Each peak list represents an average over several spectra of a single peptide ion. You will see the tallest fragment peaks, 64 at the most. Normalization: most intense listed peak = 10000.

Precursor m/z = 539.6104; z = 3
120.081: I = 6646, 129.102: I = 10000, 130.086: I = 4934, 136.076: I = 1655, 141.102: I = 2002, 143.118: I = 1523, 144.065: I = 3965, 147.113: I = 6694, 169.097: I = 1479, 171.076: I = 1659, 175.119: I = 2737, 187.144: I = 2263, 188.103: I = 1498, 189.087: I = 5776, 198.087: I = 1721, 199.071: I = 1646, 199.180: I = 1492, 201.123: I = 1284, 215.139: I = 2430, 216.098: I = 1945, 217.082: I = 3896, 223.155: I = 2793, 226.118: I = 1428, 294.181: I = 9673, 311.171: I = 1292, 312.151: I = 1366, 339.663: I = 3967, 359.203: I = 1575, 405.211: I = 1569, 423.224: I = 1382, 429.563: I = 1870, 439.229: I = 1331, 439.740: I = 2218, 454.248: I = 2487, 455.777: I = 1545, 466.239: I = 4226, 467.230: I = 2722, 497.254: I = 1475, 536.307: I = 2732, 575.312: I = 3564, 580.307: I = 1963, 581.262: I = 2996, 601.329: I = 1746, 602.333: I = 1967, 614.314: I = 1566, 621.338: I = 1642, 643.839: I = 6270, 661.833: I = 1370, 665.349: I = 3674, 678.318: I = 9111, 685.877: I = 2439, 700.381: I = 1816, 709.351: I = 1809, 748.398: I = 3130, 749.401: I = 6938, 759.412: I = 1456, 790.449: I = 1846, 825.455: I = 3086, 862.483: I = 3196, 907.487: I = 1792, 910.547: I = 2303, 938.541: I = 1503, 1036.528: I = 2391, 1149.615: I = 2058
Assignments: y1 (147.113); y2 (294.181); y3 (423.224); y4 (536.307); y5 (665.349); b2 (217.082); b5 (580.307); b6 (709.351); y1-H2O (129.102); y1-NH3 (130.086); y3-H2O (405.211); b2-H2O (199.071); b3-H2O (312.151); a2 (189.087); immonium F (120.081)
Top candidate: DTLHLEGK[Carboxymethyl]ELEFK
Posterior probability: 0.99
Chemical formula: C72H113N17O25 | Calculated monoisotopic mass: 1615.8094 Da | Intensity explained: 35% | Backbone bonds with an ion: 8 of 12 | Order not shown by the fragments: D1-T2, L3-L5, G7-K8

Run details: This sample is of Escherichia coli origin. Note that fragmentation was by HCD.